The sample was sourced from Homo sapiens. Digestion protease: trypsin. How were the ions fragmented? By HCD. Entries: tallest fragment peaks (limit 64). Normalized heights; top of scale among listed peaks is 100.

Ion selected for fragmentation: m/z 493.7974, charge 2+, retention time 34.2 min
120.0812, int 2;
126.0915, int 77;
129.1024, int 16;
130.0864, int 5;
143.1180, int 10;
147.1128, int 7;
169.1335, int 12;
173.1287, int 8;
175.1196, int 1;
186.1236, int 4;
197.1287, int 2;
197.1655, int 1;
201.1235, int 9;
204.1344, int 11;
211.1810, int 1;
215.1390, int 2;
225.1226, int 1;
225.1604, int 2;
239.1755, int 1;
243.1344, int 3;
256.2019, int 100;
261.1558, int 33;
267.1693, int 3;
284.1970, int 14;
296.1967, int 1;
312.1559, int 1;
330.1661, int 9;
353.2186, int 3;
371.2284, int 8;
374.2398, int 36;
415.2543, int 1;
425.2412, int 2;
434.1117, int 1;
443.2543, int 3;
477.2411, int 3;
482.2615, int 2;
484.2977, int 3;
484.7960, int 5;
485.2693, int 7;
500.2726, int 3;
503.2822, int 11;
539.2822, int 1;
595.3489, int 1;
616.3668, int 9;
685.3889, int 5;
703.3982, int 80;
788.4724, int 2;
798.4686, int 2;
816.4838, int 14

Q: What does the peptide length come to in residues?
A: 9 residues.

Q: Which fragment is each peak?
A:
| m/z | ion |
|---|---|
| 256.20 | a2+ |
| 703.40 | y7+ |
| 374.24 | y4+ |
| 261.16 | y3+ |
| 129.10 | y1-H2O+ |
| 816.48 | y8+ |
| 284.20 | b2+ |
| 204.13 | y2+ |
| 503.28 | y5+ |
| 143.12 | a1+ |
| 330.17 | internal SLE |
| 201.12 | internal LS |
| 616.37 | y6+ |
| 173.13 | internal LS-CO |
| 371.23 | b3+ |
| 485.27 | y5-H2O+ |
| 147.11 | y1+ |
| 484.80 | precursor-H2O++ |
| 130.09 | y1-NH3+ |
| 685.39 | y7-H2O+ |
| 186.12 | y2-H2O+ |
| 353.22 | b3-H2O+ |
| 243.13 | internal LE |
| 267.17 | b2-NH3+ |
| 798.47 | y8-H2O+ |
| 215.14 | internal LE-CO |
| 312.16 | internal SLE-H2O |
| 595.35 | b5-H2O+ |
| 225.12 | internal LE-H2O |

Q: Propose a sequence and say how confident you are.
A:
1) (ac)-KLSLELGGK, probable

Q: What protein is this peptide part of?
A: 2-aminomuconic semialdehyde dehydrogenase (ALDH8A1, Q9H2A2), residues 249 to 257.

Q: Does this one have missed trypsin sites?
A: After K1; 1 in total.